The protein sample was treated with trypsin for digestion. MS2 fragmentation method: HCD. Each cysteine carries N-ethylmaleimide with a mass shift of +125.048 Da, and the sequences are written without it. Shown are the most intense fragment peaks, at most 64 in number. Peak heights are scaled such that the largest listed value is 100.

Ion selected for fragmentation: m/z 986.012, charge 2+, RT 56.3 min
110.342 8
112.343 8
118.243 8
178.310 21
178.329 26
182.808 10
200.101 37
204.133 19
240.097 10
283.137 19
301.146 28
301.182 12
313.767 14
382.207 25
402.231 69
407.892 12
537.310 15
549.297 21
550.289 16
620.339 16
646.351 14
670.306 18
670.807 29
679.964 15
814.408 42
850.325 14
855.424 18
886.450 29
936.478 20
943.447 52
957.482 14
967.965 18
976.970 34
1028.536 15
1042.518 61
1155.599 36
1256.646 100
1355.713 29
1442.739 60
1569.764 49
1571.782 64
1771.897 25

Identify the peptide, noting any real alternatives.
AQTVESVTLVEGHAFPTGK (prob. 0.99)

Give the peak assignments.
204.13 y2; 402.23 y4; 549.30 y5; 620.34 y6; 814.41 y8; 943.45 y9; 1042.52 y10; 1155.60 y11; 1256.65 y12; 1355.71 y13; 1442.74 y14; 1571.78 y15; 1771.90 y17; 886.45 y17++; 200.10 b2; 301.15 b3; 1028.54 b10; 1569.76 b15; 283.14 b3-H2O; 382.21 b4-H2O

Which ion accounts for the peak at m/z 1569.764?
m/z 1569.764 is labelled b15, which refers to the first 15 residues (AQTVESVTLVEGHAF), charge 1+.

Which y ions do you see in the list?
y2, y4, y5, y6, y8, y9, y10, y11, y12, y13, y14, y15 and y17.

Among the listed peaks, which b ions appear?
b2, b3, b10 and b15.

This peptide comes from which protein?
RHTO0S18e01684g1_1 (RHTO0S_18e01684g, A0A061BN77, Rhodotorula toruloides), residues 5 to 23 (shared; other genes: 3).